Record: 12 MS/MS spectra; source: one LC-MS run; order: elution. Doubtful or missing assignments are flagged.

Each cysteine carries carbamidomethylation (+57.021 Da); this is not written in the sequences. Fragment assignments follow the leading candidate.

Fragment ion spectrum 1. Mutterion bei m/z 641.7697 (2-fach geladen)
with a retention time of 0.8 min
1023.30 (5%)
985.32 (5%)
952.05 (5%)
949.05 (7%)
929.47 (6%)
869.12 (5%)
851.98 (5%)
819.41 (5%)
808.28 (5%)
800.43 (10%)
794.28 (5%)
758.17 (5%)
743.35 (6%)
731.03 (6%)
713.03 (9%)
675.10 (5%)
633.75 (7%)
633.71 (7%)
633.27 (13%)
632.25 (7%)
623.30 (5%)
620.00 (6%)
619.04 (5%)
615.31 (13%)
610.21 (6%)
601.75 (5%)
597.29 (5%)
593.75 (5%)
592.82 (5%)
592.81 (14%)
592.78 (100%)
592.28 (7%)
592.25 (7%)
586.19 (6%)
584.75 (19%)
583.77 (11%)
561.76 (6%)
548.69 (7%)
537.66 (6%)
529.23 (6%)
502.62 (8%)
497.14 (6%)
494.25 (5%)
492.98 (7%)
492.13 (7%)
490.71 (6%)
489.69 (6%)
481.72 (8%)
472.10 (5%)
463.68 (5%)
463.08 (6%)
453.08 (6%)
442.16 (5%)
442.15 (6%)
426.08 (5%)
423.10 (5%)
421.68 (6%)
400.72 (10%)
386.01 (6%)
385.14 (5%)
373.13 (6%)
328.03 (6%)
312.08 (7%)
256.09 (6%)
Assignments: 615.31 y6; 800.43 y8 +GK; 400.72 y8++; 929.47 y9 +E; 256.09 b3-H3PO4; 385.14 b4-H3PO4; 442.15 b5-H3PO4; 592.78 precursor-H3PO4++; 633.27 precursor-NH3++
Top candidate: S[+79.9663]EGEGKPQGEGK [0.80] / something unlisted [0.20]

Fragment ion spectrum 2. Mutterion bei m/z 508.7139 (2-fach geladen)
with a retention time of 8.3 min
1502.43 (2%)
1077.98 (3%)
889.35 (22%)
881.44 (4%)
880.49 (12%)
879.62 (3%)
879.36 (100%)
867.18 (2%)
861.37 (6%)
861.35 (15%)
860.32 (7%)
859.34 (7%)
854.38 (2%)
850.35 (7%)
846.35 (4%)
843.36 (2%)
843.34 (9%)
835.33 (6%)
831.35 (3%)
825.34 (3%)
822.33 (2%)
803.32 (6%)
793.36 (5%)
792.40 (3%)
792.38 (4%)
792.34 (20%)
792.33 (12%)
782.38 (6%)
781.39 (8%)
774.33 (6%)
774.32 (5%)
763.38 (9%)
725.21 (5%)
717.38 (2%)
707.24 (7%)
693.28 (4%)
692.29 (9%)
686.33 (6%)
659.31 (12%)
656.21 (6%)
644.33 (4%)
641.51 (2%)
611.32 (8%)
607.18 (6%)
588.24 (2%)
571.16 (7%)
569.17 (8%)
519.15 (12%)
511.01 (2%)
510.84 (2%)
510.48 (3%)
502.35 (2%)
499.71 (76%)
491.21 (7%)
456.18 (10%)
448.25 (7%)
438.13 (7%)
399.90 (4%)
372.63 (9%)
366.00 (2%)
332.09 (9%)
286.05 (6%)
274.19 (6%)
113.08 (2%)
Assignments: 448.25 y4; 792.33 y6 +TY[+79.9663]; 879.36 y7 +S; 569.17 b4; 656.21 b5 +S; 774.32 y6-H2O; 861.35 y7-H2O; 499.71 precursor-H2O++; 519.15 internal STY[+79.9663]S
Top candidate: HSTY[+79.9663]SSVR [0.95]

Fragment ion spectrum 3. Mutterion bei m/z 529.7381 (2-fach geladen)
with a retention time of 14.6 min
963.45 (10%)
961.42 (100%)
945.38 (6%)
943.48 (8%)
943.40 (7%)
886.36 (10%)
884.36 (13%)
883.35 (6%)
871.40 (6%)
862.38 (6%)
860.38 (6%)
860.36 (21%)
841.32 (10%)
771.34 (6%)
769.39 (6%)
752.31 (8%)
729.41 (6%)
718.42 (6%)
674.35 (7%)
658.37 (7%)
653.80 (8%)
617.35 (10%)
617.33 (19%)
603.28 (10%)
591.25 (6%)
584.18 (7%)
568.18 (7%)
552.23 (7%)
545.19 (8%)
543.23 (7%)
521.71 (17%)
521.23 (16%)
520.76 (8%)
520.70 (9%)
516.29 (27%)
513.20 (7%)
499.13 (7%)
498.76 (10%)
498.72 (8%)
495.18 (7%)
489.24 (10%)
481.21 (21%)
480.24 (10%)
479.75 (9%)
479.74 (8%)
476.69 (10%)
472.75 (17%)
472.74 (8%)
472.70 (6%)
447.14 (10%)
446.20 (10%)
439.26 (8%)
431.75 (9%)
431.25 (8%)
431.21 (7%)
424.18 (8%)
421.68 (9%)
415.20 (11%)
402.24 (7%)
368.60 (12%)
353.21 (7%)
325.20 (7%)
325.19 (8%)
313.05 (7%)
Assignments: 402.24 y3 +LNR; 516.29 y4 +N; 617.33 y5 +T; 860.36 y6 +Y[+79.9663]; 961.42 y7 +T; 481.21 y7++; 884.36 b7; 421.68 y6-H2O++; 943.40 y7-H2O; 472.70 y7-NH3++; 752.31 b6-H2O; 521.23 precursor-NH3++
Top candidate: PTY[+79.9663]TNLNR [0.99]

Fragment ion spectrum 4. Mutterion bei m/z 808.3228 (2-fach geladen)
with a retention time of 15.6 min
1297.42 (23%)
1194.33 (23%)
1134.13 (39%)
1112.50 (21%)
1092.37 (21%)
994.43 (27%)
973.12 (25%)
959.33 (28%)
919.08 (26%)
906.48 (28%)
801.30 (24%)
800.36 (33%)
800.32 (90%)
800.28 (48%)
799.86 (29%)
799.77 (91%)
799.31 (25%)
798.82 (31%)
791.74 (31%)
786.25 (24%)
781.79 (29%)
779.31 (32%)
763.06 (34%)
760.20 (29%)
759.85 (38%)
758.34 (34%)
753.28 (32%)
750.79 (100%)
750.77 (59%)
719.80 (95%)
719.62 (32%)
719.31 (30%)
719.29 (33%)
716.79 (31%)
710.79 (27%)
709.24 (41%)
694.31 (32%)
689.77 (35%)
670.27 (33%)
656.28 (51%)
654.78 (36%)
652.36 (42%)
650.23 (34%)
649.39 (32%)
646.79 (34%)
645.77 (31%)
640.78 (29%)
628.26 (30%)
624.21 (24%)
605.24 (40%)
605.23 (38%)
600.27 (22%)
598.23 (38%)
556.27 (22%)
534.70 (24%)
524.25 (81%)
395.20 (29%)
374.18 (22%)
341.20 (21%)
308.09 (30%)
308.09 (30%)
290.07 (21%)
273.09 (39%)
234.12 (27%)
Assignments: 308.09 y2 +EC; 624.21 y5 +GCV; 1092.37 y8 +KPY[+79.9663]; 395.20 b4; 524.25 b5 +E; 605.24 b10++; 654.78 b11++ +V; 719.29 b12++ +E; 645.77 b11-H2O++; 710.79 b12-NH3++; 799.31 precursor-H2O++
Top candidate: IHSGEKPY[+79.9663]GCVEC [0.95]

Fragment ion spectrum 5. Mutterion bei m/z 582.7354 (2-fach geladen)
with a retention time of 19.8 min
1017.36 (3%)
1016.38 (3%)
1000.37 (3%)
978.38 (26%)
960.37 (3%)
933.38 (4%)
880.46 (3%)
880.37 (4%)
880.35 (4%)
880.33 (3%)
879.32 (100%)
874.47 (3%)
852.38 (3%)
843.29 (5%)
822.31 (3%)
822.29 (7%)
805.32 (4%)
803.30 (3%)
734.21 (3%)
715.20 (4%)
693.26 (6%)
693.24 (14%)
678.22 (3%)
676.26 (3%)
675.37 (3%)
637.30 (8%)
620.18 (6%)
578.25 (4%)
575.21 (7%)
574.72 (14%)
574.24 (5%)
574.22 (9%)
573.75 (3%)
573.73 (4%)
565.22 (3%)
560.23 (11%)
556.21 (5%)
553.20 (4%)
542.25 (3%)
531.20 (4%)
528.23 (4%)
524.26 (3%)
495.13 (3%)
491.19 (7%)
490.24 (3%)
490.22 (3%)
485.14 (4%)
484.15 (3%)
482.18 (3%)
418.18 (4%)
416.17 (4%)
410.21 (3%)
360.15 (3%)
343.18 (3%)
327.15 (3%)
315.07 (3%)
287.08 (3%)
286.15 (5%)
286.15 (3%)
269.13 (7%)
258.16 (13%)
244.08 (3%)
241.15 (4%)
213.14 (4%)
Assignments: 491.19 y3 +TY[+79.9663]K; 693.24 y5 +DS; 822.29 y6 +E; 879.32 y7 +G; 978.38 y8 +V; 286.15 b2 +WV; 343.18 b3 +G; 960.37 y8-H2O; 258.16 a2; 573.73 precursor-H2O++; 574.22 precursor-NH3++; 574.24 precursor-H2O++ isotope
Top candidate: WVGEDSTY[+79.9663]K [0.95]

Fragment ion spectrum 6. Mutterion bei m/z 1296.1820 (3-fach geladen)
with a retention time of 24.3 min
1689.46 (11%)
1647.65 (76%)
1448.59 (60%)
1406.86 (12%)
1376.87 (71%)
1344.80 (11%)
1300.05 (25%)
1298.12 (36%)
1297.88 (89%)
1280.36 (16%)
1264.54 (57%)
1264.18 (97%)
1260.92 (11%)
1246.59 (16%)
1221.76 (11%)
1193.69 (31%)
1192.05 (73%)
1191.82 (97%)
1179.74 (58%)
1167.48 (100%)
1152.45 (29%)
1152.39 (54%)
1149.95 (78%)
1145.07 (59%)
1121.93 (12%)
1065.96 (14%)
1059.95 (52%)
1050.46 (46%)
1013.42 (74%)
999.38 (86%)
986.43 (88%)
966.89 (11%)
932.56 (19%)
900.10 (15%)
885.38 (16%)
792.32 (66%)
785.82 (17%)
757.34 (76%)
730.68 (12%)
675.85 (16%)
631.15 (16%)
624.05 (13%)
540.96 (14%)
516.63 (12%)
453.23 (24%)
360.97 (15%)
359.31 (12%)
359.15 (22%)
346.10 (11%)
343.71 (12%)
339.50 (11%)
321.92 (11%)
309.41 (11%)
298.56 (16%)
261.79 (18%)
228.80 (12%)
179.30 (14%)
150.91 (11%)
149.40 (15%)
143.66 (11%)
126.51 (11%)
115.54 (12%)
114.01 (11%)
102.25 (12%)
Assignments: 1149.95 y19++; 1264.54 y22-H3PO4++; 1300.05 y23-H3PO4++
Top candidate: ASNVSSDGGTEPSALVDDNGSEEDFSYEDLCQAS[+79.9663]PR isolated at M+1 [0.25] / ASNVSSDGGTEPSALVDDNGSEEDFSY[+79.9663]EDLCQASPR isolated at M+1 [0.15] / ASN[+0.9840]VSSDGGTEPSALVDDNGSEEDFS[+79.9663]YEDLCQASPR [0.10] / something unlisted [0.50]

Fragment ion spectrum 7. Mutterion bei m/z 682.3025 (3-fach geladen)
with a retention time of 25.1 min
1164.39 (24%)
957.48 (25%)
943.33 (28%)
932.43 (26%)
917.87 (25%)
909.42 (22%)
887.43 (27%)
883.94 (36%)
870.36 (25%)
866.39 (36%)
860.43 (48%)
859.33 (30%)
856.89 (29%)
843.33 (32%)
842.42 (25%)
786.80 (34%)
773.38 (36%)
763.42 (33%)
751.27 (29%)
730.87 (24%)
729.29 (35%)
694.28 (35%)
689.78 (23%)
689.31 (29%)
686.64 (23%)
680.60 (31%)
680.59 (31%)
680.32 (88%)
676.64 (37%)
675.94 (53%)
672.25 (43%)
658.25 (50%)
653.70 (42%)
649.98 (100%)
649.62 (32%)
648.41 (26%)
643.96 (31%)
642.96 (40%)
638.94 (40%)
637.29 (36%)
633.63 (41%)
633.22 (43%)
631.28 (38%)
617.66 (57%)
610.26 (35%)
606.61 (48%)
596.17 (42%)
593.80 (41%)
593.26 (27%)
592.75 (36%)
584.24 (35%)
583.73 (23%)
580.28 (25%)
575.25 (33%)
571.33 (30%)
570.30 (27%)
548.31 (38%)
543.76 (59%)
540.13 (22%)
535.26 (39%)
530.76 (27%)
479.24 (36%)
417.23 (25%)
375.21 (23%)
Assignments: 859.33 y7; 592.75 y10++ +PEV; 535.26 b5; 860.43 b8 +LPD; 957.48 b9 +P; 479.24 b9++; 543.76 b10++ +E; 583.73 y10-H2O++; 584.24 y10-NH3++; 689.78 y12-H2O++; 842.42 b8-H2O; 856.89 b16-H3PO4++
Top candidate: VNPHSLPDPEVNEQS[+79.9663]SSK isolated at M+1 [0.25] / VNPHSLPDPEVNEQSS[+79.9663]SK isolated at M+1 [0.10] / VNPHSLPDPEVNEQSSS[+79.9663]K isolated at M+1 [0.05] / something unlisted [0.60]

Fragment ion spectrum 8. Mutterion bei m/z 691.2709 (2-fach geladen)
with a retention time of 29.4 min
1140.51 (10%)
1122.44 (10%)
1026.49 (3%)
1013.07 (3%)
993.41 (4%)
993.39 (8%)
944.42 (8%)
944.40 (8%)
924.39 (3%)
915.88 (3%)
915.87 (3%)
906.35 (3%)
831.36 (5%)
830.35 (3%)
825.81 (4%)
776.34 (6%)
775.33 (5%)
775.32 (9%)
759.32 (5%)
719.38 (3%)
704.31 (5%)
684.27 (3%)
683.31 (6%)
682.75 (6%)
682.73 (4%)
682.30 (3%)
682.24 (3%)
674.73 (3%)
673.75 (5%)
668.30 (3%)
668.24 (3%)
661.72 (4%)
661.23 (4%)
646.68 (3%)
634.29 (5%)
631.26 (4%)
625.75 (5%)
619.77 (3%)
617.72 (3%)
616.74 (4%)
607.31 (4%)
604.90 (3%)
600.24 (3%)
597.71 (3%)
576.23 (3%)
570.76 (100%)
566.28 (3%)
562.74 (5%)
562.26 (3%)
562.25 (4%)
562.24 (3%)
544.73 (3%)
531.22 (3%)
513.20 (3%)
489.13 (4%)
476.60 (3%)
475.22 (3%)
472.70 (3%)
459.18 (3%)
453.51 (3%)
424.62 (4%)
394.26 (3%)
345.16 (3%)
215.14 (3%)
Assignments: 576.23 y3 +Y[+79.9663]WK; 775.32 y5 +AQ; 906.35 y6 +M; 993.39 y7 +S; 1122.44 y8 +E; 625.75 y9++ +Q; 616.74 y9-H2O++; 661.23 b6-NH3; 682.75 precursor-NH3++
Top candidate: MQESMAQY[+79.9663]WK [0.85] / something unlisted [0.15]

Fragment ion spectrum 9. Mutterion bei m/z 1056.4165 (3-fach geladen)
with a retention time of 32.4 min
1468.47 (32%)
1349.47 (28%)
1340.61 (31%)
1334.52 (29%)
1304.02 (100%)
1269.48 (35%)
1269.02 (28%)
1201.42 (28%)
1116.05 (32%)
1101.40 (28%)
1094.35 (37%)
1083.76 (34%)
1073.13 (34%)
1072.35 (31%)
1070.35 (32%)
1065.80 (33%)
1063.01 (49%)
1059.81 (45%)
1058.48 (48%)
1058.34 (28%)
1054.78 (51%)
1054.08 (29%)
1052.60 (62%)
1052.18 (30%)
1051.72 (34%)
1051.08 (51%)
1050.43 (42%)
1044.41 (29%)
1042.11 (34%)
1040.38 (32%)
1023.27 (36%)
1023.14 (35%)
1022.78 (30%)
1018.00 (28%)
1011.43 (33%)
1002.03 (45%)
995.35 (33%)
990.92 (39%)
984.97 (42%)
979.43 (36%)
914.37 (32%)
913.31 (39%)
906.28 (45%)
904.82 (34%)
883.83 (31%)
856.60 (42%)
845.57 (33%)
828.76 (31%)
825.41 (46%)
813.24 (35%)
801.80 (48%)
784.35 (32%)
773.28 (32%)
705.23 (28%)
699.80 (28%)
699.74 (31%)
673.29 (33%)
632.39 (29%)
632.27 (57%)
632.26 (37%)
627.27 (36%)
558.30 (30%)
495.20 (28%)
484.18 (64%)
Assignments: 627.27 y6; 484.18 y8++ +PY[+79.9663]; 699.74 y13++; 773.28 y14++ +F; 801.80 y15++ +G; 1040.38 y19++; 632.26 b7; 1050.43 precursor-H2O+++
Top candidate: QGSGSSQPMEVQEGYGFGSGDDPY[+79.9663]SSAEPH [0.55] / something unlisted [0.45]

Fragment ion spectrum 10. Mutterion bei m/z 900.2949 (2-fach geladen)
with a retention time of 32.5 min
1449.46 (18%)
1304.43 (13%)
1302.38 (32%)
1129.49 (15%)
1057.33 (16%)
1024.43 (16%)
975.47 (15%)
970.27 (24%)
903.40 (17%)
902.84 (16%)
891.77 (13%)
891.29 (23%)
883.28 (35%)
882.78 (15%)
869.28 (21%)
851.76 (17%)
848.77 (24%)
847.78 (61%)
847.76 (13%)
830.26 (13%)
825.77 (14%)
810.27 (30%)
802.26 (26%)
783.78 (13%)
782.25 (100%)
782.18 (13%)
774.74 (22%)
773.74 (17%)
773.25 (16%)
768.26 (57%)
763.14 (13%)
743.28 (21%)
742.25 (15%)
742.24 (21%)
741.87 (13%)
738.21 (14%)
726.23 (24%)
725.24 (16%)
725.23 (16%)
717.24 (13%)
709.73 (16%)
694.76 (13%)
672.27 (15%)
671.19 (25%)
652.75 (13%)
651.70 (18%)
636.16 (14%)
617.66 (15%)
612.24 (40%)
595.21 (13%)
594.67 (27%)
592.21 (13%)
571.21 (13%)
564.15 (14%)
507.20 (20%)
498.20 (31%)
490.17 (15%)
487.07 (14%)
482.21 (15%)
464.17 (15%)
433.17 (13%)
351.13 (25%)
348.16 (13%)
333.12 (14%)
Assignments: 351.13 y3 +NMS; 498.20 y4 +F; 612.24 y5 +N; 743.28 y6 +M; 970.27 b9; 594.67 b11++ +SM; 1302.38 b12 +N; 651.70 b12++; 1449.46 b13 +F; 725.23 b13++; 782.25 b14++ +N; 847.78 b15++ +M; 333.12 y3-H2O; 595.21 y5-NH3; 773.25 b14-H2O++; 773.74 b14-NH3++; 891.29 precursor-H2O++; 891.77 precursor-NH3++; 507.20 internal MNFN
Top candidate: GGHMDDGGY[+79.9663]SMNFNMS [0.80] / something unlisted [0.20]

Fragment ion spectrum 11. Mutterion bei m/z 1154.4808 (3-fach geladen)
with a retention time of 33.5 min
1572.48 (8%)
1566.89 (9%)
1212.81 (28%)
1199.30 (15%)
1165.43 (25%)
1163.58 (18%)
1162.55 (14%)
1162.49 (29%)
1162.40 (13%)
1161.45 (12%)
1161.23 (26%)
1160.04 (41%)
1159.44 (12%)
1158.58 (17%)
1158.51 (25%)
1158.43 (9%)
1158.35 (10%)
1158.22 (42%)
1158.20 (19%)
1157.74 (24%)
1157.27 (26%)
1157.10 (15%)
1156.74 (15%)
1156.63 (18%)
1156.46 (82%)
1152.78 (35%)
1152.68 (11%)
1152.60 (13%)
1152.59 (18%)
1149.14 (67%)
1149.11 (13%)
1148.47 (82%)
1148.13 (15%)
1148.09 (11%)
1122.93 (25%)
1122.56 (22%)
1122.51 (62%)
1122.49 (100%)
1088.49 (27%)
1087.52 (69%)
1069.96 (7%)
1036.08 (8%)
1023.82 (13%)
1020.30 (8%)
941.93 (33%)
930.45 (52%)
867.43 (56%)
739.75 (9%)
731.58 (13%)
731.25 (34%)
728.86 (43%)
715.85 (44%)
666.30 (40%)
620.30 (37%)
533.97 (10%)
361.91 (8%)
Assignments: 1122.93 y16++; 930.45 b7; 1088.49 b9 +TG; 1148.13 precursor-H2O+++; 1148.47 precursor-NH3+++
Top candidate: EIWECLVTGQDVCELDREMCFEWFT[+79.9663]K isolated at M+1 [0.30] / FVGQFGFFEASCEWHQWTCY[+79.9663]PQNLVPF [0.15] / EIWECLVTGQ[+0.9840]DVCELDREMCFEWFT[+79.9663]K [0.10] / EIWECLVT[+79.9663]GQDVCELDREMCFEWFTK isolated at M+1 [0.10] / something unlisted [0.35]

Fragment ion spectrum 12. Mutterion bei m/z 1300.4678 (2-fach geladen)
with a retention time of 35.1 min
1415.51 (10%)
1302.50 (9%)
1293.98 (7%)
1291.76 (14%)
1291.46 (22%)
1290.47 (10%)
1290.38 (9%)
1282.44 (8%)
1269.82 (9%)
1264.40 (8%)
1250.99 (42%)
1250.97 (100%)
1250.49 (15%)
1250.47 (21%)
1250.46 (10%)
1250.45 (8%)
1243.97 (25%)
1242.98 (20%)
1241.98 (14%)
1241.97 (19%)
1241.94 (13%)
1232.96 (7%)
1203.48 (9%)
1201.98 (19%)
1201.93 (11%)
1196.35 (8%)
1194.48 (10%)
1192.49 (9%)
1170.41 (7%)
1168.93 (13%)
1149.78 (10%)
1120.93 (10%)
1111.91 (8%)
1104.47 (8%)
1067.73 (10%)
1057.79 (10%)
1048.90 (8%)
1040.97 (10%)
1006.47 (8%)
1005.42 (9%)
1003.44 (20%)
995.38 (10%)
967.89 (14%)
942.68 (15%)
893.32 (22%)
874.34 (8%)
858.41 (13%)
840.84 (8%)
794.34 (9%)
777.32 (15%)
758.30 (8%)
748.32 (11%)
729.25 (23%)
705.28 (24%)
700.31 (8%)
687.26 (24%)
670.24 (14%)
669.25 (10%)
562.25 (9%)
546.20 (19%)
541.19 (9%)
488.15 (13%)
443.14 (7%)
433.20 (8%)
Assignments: 433.20 y3 +EER; 562.25 y4 +E; 729.25 y5 +S[+79.9663]; 1264.40 y8 +EY[+79.9663]Y; 1111.91 y17++; 705.28 b6; 1003.44 b9 +ANL; 794.34 y6-H3PO4; 687.26 b6-H2O; 758.30 b7-H2O; 1250.47 precursor-H3PO4++; 1290.47 precursor-H2O++; 1250.97 precursor-H3PO4++ isotope
Top candidate: EMDESLANLSEDEY[+79.9663]YS[+79.9663]EEER isolated at M+2 [0.45] / EMDESLANLS[+79.9663]EDEYYS[+79.9663]EEER isolated at M+2 [0.30] / EMDESLANLSEDEYY[+79.9663]S[+79.9663]EEER isolated at M+2 [0.10] / something unlisted [0.15]

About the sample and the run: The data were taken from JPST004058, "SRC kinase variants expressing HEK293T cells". Sample: Homo sapiens. Lysate digested with EasyPep Mini kit; phosphopeptides enriched with High-Select TiO2 kit; LC-MS/MS. The protease here was trypsin.